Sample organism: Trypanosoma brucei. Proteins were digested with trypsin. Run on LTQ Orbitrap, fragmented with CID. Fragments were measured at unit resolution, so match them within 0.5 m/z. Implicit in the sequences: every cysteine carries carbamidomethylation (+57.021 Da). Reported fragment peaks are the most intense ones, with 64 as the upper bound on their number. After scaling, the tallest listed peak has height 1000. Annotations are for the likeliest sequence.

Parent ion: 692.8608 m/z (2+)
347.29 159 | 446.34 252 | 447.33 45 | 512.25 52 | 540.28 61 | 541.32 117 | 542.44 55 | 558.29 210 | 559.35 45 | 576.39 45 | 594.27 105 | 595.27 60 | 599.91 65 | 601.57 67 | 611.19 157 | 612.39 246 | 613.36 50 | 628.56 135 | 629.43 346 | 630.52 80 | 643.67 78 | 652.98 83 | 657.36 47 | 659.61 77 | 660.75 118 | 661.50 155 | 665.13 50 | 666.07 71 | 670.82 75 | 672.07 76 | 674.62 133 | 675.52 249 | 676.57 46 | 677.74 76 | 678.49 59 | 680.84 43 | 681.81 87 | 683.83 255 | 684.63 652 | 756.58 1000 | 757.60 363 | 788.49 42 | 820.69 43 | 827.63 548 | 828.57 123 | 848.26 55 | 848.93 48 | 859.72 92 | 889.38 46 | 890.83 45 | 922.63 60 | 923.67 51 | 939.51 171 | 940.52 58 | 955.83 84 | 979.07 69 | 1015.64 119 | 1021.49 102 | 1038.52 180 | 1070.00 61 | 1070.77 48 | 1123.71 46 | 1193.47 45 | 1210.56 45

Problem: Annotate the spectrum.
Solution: 347.29 y3, 446.34 y4, 447.33 y4 M+1, 540.28 b5-H2O, 541.32 b5-NH3, 542.44 b5-NH3 M+1, 558.29 b5, 559.35 b5 M+1, 599.91 y11(2+), 612.39 b6-NH3, 613.36 b6-NH3 M+1, 629.43 b6, 630.52 b6 M+1, 683.83 prec-H2O(2+), 756.58 y7, 757.60 y7 M+1, 827.63 y8, 828.57 y8 M+1, 939.51 b9, 940.52 b9 M+1, 1021.49 b10-NH3, 1038.52 b10, 1210.56 b12

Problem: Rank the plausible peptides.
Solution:
1. VSENQAPNVVTAR	99%

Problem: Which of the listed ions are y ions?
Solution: y3, y4, y7, y8 and y11.